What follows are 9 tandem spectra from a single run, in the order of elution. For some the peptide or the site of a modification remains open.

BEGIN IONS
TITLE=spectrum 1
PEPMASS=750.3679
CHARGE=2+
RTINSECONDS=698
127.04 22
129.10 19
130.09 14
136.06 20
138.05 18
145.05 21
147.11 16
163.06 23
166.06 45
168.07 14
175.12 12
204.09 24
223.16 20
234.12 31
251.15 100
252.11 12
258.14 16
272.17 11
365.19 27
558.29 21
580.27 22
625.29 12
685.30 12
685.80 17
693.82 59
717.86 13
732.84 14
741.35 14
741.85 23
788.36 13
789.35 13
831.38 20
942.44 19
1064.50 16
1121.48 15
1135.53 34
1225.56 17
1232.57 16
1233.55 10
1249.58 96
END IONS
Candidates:
1) IHNAENIQPGEQK + a sodium ion in place of a proton (+21.982 Da) (site open) [probable, 90%]
Source protein: Eukaryotic translation initiation factor 4 gamma 1 (EIF4G1, Q04637)
Explained peaks: 147.11 y1 +K | 580.27 y5 | 1064.50 y9 | 1135.53 y10 +A | 1249.58 y11 +N | 625.29 y11++ | 693.82 y12++ +H | 251.15 b2 +IH | 365.19 b3 +N | 1225.56 b11 | 129.10 y1-H2O | 130.09 y1-NH3 | 258.14 y2-NH3 | 685.30 y12-NH3++ | 223.16 a2 | 741.35 precursor-H2O++ | 741.85 precursor-NH3++ | 252.11 int(HN) | 685.80 y12-NH3++ isotope

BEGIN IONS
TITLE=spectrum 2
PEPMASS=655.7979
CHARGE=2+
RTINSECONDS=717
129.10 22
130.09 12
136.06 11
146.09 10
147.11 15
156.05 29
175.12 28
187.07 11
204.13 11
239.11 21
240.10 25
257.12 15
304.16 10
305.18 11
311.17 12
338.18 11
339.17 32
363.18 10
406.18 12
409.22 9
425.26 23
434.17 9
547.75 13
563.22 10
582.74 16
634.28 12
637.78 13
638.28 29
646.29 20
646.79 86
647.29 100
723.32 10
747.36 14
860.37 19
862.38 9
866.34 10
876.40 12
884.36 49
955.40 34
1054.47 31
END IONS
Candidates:
1) QQVAPTDDETGK, carrying a sodium ion in place of a proton (+21.982 Da) at an undetermined site [probable, 90%]
Source protein: Spectrin alpha chain, non-erythrocytic 1 (SPTAN1, Q13813)
Explained peaks: 147.11 y1 +K | 204.13 y2 +G | 305.18 y3 +T | 884.36 y8 | 955.40 y9 +A | 1054.47 y10 +V | 257.12 b2 +QQ | 129.10 y1-H2O | 130.09 y1-NH3 | 434.17 y8-NH3++ | 239.11 b2-H2O | 240.10 b2-NH3 | 338.18 b3-H2O | 339.17 b3-NH3 | 409.22 b4-H2O | 646.79 precursor-H2O++ | 647.29 precursor-NH3++

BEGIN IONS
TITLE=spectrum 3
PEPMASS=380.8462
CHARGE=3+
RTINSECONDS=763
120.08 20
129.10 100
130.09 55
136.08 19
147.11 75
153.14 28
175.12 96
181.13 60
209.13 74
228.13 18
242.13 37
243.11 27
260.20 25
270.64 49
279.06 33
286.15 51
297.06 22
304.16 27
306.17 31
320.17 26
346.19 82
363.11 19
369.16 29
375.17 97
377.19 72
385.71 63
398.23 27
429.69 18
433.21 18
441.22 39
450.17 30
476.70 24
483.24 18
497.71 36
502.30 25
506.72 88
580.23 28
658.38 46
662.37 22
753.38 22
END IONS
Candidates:
1) KLLEGEEER with a calcium ion in place of two protons (+37.947 Da) (unlocalised) [probable, 90%]
Explained peaks: 175.12 y1 +R | 304.16 y2 +E | 433.21 y3 +E | 450.17 y7++ | 506.72 y8++ +L | 286.15 y2-H2O | 497.71 y8-H2O++ | 375.17 precursor-NH3+++

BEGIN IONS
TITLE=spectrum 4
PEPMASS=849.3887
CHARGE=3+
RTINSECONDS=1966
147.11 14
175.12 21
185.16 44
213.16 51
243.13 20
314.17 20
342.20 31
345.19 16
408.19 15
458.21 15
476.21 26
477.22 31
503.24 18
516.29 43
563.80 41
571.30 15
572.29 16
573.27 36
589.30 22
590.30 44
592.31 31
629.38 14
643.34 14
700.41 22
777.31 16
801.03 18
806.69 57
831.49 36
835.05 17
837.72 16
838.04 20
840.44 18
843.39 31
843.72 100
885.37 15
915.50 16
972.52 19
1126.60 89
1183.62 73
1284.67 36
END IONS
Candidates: no confident match

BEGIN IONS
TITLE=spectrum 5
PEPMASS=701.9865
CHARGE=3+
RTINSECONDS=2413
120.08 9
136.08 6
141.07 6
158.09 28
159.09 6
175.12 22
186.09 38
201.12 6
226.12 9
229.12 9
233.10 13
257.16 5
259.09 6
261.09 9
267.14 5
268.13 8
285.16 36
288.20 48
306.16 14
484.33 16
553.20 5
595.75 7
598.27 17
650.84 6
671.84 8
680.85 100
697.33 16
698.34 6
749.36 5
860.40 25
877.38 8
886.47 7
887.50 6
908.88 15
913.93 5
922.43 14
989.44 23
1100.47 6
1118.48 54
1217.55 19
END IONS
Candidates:
1) MEGGGAEVHAQLPSLEGDLR and a calcium ion in place of two protons (+37.947 Da), position not fixed by the fragments [possible, 40%]
Explained peaks: 175.12 y1 +R | 288.20 y2 +L | 886.47 y8 | 922.43 y18++ | 261.09 b2 +ME | 553.20 b11++ | 908.88 b18++ | 158.09 y1-NH3 | 233.10 a2 | 186.09 int(GGA)

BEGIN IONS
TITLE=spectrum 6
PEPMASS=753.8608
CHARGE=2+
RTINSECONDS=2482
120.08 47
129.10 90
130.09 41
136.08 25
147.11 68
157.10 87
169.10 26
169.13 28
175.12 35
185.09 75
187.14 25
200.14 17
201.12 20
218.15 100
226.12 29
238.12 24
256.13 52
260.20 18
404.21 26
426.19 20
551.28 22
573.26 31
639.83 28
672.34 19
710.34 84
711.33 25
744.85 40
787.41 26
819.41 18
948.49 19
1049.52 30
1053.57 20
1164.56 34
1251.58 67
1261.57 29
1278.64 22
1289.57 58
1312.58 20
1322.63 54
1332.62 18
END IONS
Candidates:
1) SPASDTYIVFGEAK with a sodium ion in place of a proton (+21.982 Da) (unlocalised) [probable, 90%]
Source protein: Nascent polypeptide-associated complex subunit alpha (NACA, Q13765)
Explained peaks: 147.11 y1 +K | 218.15 y2 +A | 426.19 y4 +GE(na) | 573.26 y5 +F | 672.34 y6 +V | 948.49 y8 +YI | 1049.52 y9 +T | 1164.56 y10 +D | 1251.58 y11 +S | 1322.63 y12 +A | 710.34 y13++ +P | 185.09 b2 +SP | 256.13 b3 +A | 1289.57 b12 | 129.10 y1-H2O | 130.09 y1-NH3 | 200.14 y2-H2O | 201.12 y2-NH3 | 238.12 b3-H2O | 157.10 a2 | 1261.57 a12 | 744.85 precursor-H2O++ | 169.10 int(PA) | 120.08 imm(F) | 136.08 imm(Y)

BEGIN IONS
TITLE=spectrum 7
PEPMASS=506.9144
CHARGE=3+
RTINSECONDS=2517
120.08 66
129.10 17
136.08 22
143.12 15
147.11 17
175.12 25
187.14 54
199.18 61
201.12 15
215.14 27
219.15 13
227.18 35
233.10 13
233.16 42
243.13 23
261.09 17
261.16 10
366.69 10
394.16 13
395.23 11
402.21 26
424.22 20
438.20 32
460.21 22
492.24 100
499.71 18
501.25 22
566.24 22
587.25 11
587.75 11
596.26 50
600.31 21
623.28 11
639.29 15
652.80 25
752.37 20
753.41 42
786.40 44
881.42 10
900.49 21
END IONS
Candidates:
1) TILPAAAQDVYYR and a calcium ion in place of two protons (+37.947 Da), position not fixed by the fragments [possible, 40%]
Explained peaks: 175.12 y1 +R | 501.25 y3 +YY | 600.31 y4 +V | 596.26 y10++ | 652.80 y11++ +L | 215.14 b2 +TI | 587.25 y10-H2O++ | 587.75 y10-NH3++ | 187.14 a2 | 136.08 imm(Y)

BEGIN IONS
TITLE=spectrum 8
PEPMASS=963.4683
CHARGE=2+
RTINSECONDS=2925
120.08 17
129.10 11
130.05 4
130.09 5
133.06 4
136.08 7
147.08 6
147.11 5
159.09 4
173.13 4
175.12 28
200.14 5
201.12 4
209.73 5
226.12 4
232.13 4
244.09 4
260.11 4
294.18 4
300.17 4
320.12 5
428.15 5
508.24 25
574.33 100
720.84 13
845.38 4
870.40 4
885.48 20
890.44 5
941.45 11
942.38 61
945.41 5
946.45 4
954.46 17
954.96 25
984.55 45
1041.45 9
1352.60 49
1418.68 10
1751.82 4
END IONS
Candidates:
1) GLLSDSMTDVPVDTGVAAR, carrying a sodium ion in place of a proton (+21.982 Da) at an undetermined site [possible, 40%]
Explained peaks: 175.12 y1 +R | 574.33 y6 | 885.48 y9 +PVD | 984.55 y10 +V | 1418.68 y14 | 508.24 b5 | 942.38 b9 | 1041.45 b10 +V | 1352.60 b13 +PVD | 1751.82 b18 | 300.17 y3-NH3 | 954.46 precursor-H2O++ | 954.96 precursor-NH3++ | 173.13 int(LS-CO) | 201.12 int(LS)

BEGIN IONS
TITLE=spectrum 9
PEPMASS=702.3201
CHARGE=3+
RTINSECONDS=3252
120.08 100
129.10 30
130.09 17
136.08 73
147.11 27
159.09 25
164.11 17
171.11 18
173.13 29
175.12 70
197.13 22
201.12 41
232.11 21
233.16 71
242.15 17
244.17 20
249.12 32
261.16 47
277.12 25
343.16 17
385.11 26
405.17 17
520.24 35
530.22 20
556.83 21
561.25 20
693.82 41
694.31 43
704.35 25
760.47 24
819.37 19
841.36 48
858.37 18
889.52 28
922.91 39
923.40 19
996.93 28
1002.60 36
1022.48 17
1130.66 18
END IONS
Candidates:
1) IFYPEIEEVQALDDTER and a calcium ion in place of two protons (+37.947 Da), position not fixed by the fragments [possible, 40%]
Explained peaks: 175.12 y1 +R | 520.24 y4 +DTE | 819.37 y7 +ALD | 841.36 y14++ | 561.25 y14+++ | 922.91 y15++ +Y | 261.16 b2 +IF | 233.16 a2 | 120.08 imm(F) | 136.08 imm(Y)

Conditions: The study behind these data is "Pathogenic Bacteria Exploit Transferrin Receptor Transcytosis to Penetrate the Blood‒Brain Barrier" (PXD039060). organism=Homo sapiens. Sample conditions: strain: HBMEC (human brain microvascular endothelial cells). Proteolytic enzyme: trypsin. Fragmentation by HCD; spectra measured on Q Exactive HF.